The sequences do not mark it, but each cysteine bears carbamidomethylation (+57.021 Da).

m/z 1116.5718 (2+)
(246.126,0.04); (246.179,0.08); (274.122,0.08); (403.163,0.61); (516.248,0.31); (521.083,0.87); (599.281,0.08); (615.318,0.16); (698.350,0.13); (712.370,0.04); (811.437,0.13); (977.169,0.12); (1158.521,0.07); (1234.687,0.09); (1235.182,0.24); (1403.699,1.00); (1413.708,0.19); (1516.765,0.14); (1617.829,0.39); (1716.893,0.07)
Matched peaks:
y2 246.179
y12 1403.699
y13 1516.765
y14 1617.829
y15 1716.893
b2 274.122
b3 403.163
b4 516.248
b5 615.318
b6-H2O 698.350
b7-H2O 811.437
a2 246.126
Possible identities:
1) CLELVTLPIHSECTYAVVK: high
Formula: C99H162N24O30S2; Bonds covered: 7 of 18; Species: Pseudomonas putida; Order not shown by the fragments: C1-L2, P8-V17, V18-K19

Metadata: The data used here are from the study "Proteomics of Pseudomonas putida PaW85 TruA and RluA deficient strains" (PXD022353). Derived from Pseudomonas putida KT2440. Recorded for this sample: strain: PaW85 (KT2440 isogenic); material: whole cells; genotype: truA deletion; medium: M9 glucose + casamino acids; time: mid-log phase. Digestion enzyme: trypsin. Note that the instrument was LTQ Orbitrap XL.